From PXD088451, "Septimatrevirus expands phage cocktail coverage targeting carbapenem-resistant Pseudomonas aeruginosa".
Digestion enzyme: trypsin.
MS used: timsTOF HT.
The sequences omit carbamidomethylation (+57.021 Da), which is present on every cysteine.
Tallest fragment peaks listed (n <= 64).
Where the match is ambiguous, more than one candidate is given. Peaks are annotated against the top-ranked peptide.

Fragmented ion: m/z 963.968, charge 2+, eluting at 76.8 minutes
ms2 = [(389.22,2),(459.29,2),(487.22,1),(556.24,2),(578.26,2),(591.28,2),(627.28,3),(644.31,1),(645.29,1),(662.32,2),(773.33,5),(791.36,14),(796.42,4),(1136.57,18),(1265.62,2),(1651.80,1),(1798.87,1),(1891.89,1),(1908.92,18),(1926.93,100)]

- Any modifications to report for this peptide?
  Nope.

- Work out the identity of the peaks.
  * 459.29 = y4
* 796.42 = y7 +SSY
* 1136.57 = y10 +PGW
* 1265.62 = y11 +E
* 1651.80 = y15
* 1798.87 = y16 +F
* 389.22 = b3 +QFL
* 591.28 = b5 +DS
* 662.32 = b6 +A
* 791.36 = b7 +E
* 487.22 = b4-NH3
* 644.31 = b6-H2O
* 645.29 = b6-NH3
* 1926.93 = precursor

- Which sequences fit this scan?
  QFLDSAEPGWSSYLQAK
Confidence: 99%